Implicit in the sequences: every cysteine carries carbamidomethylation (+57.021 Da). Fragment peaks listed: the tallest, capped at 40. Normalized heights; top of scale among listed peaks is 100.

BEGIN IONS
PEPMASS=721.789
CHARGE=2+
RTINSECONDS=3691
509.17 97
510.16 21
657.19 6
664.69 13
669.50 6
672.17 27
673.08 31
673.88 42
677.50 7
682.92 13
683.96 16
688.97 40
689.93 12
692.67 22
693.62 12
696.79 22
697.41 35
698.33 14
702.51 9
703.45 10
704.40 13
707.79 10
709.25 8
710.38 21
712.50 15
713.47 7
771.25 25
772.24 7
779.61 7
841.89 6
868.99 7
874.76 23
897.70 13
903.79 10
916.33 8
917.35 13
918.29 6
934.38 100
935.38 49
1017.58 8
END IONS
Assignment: LEENGDLYPES[+79.9663]P
Est. probability: 60%
Fragment matches: 934.38 is b8, 509.17 is y4, 935.38 is b8 M+1, 673.08 is prec-98(2+), 672.17 is y5, 771.25 is b7, 510.16 is y4 M+1, 917.35 is b8-17, 916.33 is b8-18, 772.24 is b7 M+1, 918.29 is b8-17 M+1

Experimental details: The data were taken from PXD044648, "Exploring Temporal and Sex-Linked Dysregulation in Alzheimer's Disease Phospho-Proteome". Biological source: Mus musculus. Global hippocampal phosphoproteome profiling of the 5XFAD familial Alzheimer's disease mouse model versus wild-type mice across three ages (three, six and nine months) with equal numbers of males and females. These runs belong to the nine-month time point. The digest was prepared with trypsin. Run on LTQ Orbitrap Elite, fragmented with CID. The fragment scans are low resolution (about ±0.5 m/z).